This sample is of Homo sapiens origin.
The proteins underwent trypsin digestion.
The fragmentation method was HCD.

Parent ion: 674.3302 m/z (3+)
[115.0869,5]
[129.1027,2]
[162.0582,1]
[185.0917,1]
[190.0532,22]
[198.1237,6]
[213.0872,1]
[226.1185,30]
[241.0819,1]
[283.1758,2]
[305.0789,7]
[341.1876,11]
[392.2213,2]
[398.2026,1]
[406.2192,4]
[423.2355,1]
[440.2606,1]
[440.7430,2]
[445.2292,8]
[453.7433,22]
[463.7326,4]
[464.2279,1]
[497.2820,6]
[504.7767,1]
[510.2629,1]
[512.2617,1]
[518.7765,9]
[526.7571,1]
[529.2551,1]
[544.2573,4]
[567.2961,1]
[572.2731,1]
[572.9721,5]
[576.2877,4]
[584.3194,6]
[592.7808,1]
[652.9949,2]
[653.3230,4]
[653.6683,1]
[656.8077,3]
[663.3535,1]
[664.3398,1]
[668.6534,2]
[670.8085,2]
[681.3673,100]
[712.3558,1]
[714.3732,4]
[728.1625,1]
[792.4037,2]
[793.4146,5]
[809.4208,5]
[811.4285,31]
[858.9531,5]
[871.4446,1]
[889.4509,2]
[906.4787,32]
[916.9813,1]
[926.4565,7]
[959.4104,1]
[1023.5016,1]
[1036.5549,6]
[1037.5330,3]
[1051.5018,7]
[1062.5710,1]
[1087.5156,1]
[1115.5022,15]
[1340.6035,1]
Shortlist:
1) [+42.0106]-M[+15.9949]DPGKDKEGVPQPSGPPAR (confidence 99%)
Modifications: acetylation on the N-terminus and oxidation on M1 | Precursor error: +0.2 ppm | Matched intensity: 73% | Bonds covered: 9 of 18 | Protein match: DNA excision repair protein ERCC-1 (ERCC1, P07992) | Position in protein: 1-19 | Taxon: Homo sapiens
Fragment ions: y7 (681.3673) | y9 (906.4787) | int. PQ (226.1185) | y9 2+ (453.7433) | b1 (190.0532) | b10 (1115.5022) | y7 2+ (341.1876) | y9-NH3 2+ (445.2292) | b10-CH4SO (1051.5018) | b2 (305.0789) | y5 (497.2820) | int. PQ-CO (198.1237) | y6 (584.3194) | y8 (809.4208) | y17 3+ (572.9721) | y17 2+ (858.9531) | b12 2+ (670.8085) | p-CH4SO 3+ (652.9949) | int. PGK (283.1758) | p-NH3 3+ (668.6534) | y8-NH3 (792.4037) | y9-NH3 (889.4509) | a1 (162.0582) | b8 (959.4104) | b2-CH4SO (241.0819) | y7-NH3 (664.3398) | y7-H2O (663.3535) | b12 (1340.6035) | int. DP (213.0872) | int. DPGK (398.2026) | y11 (1062.5710) | y4 (440.2606) | int. PS (185.0917) | y4-NH3 (423.2355)